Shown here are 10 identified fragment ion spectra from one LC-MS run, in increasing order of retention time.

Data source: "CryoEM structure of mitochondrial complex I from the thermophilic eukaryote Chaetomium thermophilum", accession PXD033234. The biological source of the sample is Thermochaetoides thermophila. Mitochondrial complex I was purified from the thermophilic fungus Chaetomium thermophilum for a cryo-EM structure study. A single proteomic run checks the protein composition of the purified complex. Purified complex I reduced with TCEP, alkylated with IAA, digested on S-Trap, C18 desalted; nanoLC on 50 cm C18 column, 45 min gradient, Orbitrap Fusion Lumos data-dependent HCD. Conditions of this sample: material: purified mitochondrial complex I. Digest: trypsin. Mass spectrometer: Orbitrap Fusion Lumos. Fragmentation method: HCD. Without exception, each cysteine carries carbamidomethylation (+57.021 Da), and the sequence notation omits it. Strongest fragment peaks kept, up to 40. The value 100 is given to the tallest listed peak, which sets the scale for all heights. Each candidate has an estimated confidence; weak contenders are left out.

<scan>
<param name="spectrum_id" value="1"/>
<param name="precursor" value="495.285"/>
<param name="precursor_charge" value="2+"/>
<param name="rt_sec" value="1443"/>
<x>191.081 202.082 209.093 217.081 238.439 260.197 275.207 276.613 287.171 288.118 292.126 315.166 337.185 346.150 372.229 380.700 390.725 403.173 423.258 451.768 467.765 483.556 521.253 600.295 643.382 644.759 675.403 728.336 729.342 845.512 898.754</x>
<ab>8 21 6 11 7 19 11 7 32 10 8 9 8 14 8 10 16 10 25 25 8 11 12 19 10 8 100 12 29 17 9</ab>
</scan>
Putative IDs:
1) SGGISEALKK - 99%
Explained intensity: 52%
Source protein: tRNA-intron lyase (CTHT_0069270, G0SHA1)
Species: Chaetomium thermophilum
Peak labels: 202.08 -> b3; 217.08 -> int. SE; 275.21 -> y2; 287.17 -> a4; 288.12 -> int. SEA; 315.17 -> b4; 423.26 -> y8++; 451.77 -> y9++; 675.40 -> y6; 845.51 -> y8

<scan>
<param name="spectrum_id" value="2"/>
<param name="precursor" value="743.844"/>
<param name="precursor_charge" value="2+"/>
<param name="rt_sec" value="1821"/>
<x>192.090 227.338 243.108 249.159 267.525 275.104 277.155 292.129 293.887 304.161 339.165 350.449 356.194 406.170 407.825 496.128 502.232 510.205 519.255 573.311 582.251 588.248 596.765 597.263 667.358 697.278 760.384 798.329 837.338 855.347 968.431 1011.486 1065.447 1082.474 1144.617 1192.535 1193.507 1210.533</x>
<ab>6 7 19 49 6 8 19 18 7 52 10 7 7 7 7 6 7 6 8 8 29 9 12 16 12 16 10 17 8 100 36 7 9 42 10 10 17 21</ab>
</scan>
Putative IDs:
1) IYQNLGTDYDER - 99%
Explained intensity: 79%
Source protein: Prohibitin (CTHT_0063420, G0SEE1)
Species: Chaetomium thermophilum
Peak labels: 243.11 -> int. QN; 249.16 -> a2; 277.16 -> b2; 292.13 -> int. YQ; 304.16 -> y2; 356.19 -> int. QNL; 406.17 -> int. YQN; 502.23 -> b4-NH3; 519.26 -> b4; 582.25 -> y4; 596.77 -> y10-H2O++; 597.26 -> y10-NH3++; 697.28 -> y5; 798.33 -> y6; 837.34 -> y7-H2O; 855.35 -> y7; 968.43 -> y8; 1065.45 -> y9-NH3; 1082.47 -> y9; 1193.51 -> y10-NH3; 1210.53 -> y10

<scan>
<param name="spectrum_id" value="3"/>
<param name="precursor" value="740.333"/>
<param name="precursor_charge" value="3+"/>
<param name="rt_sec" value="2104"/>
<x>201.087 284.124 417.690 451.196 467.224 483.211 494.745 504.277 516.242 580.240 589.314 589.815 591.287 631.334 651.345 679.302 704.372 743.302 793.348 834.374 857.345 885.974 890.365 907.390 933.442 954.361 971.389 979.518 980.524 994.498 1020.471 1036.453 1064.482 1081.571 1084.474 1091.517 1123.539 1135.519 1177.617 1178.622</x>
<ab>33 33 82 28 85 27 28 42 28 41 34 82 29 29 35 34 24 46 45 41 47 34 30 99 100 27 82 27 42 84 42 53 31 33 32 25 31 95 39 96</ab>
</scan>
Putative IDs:
1) VPDAHAINDMALNNYEEM[Oxidation]R - 99%
Explained intensity: 52%
Source protein: Kynurenine 3-monooxygenase (BNA4, G0S2M8)
Species: Chaetomium thermophilum
Peak labels: 284.12 -> int. PDA; 451.20 -> y3; 467.22 -> b9++; 516.24 -> y4-CH4SO; 580.24 -> y4; 591.29 -> b6; 679.30 -> y5-CH4SO; 704.37 -> b7; 743.30 -> y5; 793.35 -> y6-CH4SO; 857.35 -> y6; 907.39 -> y7-CH4SO; 933.44 -> b9; 954.36 -> y7-NH3; 971.39 -> y7; 1020.47 -> y8-CH4SO; 1064.48 -> b10; 1084.47 -> y8; 1091.52 -> y9-CH4SO; 1135.52 -> b11
Probable co-eluting peptide: EATPTTNLFGAQTK (2+), giving 201.09 -> b2; 504.28 -> y5; 651.35 -> y6; 979.52 -> y9; 1177.62 -> y11

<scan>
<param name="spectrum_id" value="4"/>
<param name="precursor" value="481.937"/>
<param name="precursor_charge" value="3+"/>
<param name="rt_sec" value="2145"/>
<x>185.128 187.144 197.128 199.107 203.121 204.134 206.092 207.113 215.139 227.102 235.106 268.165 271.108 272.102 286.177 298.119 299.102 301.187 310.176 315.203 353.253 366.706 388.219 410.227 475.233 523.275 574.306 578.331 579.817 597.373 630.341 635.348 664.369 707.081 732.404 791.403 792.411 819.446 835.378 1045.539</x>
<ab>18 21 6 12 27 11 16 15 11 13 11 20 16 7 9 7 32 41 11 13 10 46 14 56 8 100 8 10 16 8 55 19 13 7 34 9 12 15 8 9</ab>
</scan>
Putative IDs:
1) ALTLPEPYEVRR - 90%
Explained intensity: 49%
Source protein: GDP-Man:Man(3)GlcNAc(2)-PP-Dol alpha-1,2-mannosyltransferase (CTHT_0015870, G0S238)
Species: Chaetomium thermophilum
Peak labels: 185.13 -> b2; 187.14 -> int. LT-CO; 197.13 -> int. LT-H2O; 199.11 -> int. PE-CO; 215.14 -> int. LT; 227.10 -> int. PE; 268.17 -> b3-H2O; 286.18 -> b3; 410.23 -> y6++; 523.28 -> y8++; 579.82 -> y9++; 630.34 -> y10++; 635.35 -> b11++; 819.45 -> y6; 1045.54 -> y8

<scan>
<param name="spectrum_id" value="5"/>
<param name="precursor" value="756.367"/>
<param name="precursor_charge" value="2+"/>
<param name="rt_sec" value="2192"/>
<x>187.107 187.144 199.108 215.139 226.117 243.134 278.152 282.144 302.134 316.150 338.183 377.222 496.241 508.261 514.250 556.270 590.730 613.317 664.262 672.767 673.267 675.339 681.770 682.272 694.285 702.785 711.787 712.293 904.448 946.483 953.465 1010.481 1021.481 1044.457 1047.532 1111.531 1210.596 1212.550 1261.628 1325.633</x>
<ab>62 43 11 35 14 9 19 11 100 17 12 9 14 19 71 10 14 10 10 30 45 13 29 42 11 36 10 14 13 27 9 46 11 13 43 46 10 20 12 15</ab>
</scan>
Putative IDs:
1) SVDVTGAQM[Oxidation]VMVMK - 98%
Explained intensity: 45%
Source protein: Uncharacterized protein (CTHT_0023960, G0S537)
Species: Chaetomium thermophilum
Peak labels: 187.11 -> b2; 278.15 -> y2; 302.13 -> b3; 316.15 -> int. DVT; 377.22 -> y3; 508.26 -> y4; 556.27 -> y10++; 946.48 -> y9-CH4SO; 953.47 -> y8; 1010.48 -> y9; 1047.53 -> y10-CH4SO; 1111.53 -> y10; 1210.60 -> y11; 1261.63 -> y12-CH4SO; 1325.63 -> y12

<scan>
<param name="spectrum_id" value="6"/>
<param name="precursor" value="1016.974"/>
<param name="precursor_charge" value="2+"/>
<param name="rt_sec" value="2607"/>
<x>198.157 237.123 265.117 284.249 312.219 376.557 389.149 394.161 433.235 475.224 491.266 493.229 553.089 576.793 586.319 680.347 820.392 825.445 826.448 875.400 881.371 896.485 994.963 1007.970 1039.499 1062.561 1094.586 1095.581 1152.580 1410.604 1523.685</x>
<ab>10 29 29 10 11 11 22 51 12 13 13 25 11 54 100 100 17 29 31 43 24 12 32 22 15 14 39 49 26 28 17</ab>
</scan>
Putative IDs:
1) TYEVLCDIFPDGEYRR - 90%
Explained intensity: 53%
Source protein: Cholesterol oxidase (CTHT_0027980, G0S7F7)
Species: Chaetomium thermophilum
Peak labels: 237.12 -> a2; 265.12 -> b2; 389.15 -> int. LCD; 394.16 -> b3; 493.23 -> b4; 576.79 -> y9++; 680.35 -> y5; 820.39 -> y13++; 875.40 -> y7-NH3; 881.37 -> b7; 1007.97 -> precursor-H2O++; 1039.50 -> y8; 1152.58 -> y9; 1523.69 -> y12-NH3

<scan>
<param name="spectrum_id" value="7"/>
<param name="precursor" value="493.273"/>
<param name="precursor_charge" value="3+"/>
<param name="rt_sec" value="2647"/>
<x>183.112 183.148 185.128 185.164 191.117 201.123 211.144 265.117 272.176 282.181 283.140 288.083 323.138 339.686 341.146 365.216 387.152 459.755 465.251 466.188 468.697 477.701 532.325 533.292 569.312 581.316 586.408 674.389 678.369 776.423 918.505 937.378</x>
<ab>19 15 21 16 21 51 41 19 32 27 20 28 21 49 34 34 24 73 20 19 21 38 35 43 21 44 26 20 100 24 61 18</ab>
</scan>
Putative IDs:
1) EVIAFPFLREEK - 90%
Explained intensity: 24%
Source protein: Probable lysine--tRNA ligase, cytoplasmic (CTHT_0044380, G0S934)
Species: Chaetomium thermophilum
Peak labels: 201.12 -> a2; 459.76 -> y7++; 533.29 -> y8++; 674.39 -> y5; 918.51 -> y7

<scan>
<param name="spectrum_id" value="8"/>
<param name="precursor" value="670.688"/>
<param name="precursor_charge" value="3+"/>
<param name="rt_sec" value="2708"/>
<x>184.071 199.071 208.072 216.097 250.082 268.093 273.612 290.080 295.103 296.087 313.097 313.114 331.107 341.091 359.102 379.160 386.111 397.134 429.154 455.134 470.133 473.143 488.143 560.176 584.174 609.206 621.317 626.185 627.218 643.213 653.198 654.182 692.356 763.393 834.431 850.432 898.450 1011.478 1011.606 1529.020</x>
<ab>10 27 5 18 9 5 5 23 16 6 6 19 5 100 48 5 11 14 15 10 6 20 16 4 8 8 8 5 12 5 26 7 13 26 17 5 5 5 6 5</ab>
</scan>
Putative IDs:
1) SQYLSSALVNLAAASTNTAK - 90%
Explained intensity: 21%
Source protein: Exocyst complex protein EXO70 (CTHT_0034090, G0S641)
Species: Chaetomium thermophilum
Peak labels: 199.07 -> b2-NH3; 216.10 -> b2; 379.16 -> b3; 621.32 -> y6; 692.36 -> y7; 763.39 -> y8; 834.43 -> y9; 850.43 -> b8

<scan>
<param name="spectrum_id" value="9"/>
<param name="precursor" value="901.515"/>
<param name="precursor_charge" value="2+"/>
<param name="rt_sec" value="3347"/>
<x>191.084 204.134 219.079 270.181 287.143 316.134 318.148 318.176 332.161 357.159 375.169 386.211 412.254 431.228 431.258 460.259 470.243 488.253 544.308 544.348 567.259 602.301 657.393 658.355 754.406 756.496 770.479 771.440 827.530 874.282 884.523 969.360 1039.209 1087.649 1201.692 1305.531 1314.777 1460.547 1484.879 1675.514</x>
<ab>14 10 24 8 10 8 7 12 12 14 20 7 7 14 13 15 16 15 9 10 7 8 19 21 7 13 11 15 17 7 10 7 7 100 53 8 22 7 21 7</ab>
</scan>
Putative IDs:
1) SMVGLLNPYAVLLLNGK - 99%
Explained intensity: 71%
Source protein: Putative lipid-binding protein (CTHT_0056130, G0SC68)
Species: Chaetomium thermophilum
Peak labels: 191.08 -> a2; 204.13 -> y2; 219.08 -> b2; 270.18 -> int. VGL; 318.15 -> b3; 318.18 -> y3; 332.16 -> int. PYA; 357.16 -> b4-H2O; 375.17 -> b4; 431.23 -> int. PYAV; 431.26 -> y4; 460.26 -> a5; 470.24 -> b5-H2O; 488.25 -> b5; 544.31 -> int. PYAVL; 544.35 -> y5; 657.39 -> int. PYAVLL; 756.50 -> y7; 827.53 -> y8; 1087.65 -> y10; 1201.69 -> y11; 1314.78 -> y12

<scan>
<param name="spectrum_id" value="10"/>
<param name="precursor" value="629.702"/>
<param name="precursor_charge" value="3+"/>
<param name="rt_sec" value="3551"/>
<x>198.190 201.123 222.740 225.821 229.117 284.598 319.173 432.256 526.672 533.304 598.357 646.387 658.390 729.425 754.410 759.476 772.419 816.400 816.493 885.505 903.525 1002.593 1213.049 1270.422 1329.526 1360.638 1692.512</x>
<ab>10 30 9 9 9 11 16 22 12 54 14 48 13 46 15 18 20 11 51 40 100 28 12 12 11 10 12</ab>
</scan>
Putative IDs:
1) AGKDLISSLVSGLLTIGSR - 99%
Explained intensity: 72%
Source protein: ATP citrate synthase (CTHT_0015950, G0S246)
Species: Chaetomium thermophilum
Peak labels: 201.12 -> int. IS; 229.12 -> int. DL; 319.17 -> y3; 432.26 -> y4; 533.30 -> y5; 598.36 -> b6; 646.39 -> y6; 754.41 -> b8-H2O; 759.48 -> y7; 772.42 -> b8; 816.49 -> y8; 885.51 -> b9; 903.53 -> y9; 1002.59 -> y10